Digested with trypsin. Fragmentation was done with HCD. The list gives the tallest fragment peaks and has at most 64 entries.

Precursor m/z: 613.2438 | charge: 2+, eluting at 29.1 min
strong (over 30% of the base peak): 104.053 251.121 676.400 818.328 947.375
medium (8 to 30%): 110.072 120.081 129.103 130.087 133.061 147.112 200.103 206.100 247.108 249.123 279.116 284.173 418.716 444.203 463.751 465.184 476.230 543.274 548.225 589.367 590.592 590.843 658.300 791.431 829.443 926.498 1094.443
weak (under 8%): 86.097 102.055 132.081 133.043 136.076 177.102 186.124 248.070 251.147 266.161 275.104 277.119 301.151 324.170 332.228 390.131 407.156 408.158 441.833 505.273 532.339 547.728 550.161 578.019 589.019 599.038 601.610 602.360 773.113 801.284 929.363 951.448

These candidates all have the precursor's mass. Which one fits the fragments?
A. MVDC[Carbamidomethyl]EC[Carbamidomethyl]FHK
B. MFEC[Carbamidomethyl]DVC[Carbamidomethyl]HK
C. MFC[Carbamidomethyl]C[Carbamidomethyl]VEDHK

Result: B, MFEC[Carbamidomethyl]DVC[Carbamidomethyl]HK. Series b and y, matched ions: 4 for A, 11 for B and 6 for C.

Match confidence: very high
Annotation: imm. E at 102.055, imm. M at 104.053, imm. H at 110.072, imm. F at 120.081, y1-H2O+ at 129.103, y1-NH3+ at 130.087, imm. C(cam) at 133.043, y1+ at 147.112, int(FE-CO) at 249.123, a2+ at 251.121, y2-H2O+ at 266.161, int(FE) at 277.119, b2+ at 279.116, y2+ at 284.173, b3+ at 408.158, y3+ at 444.203, y7-H2O++ at 465.184, y4+ at 543.274, y8++ at 547.728, y5+ at 658.300, y6+ at 818.328, y7-H2O+ at 929.363, y7+ at 947.375, y8+ at 1094.443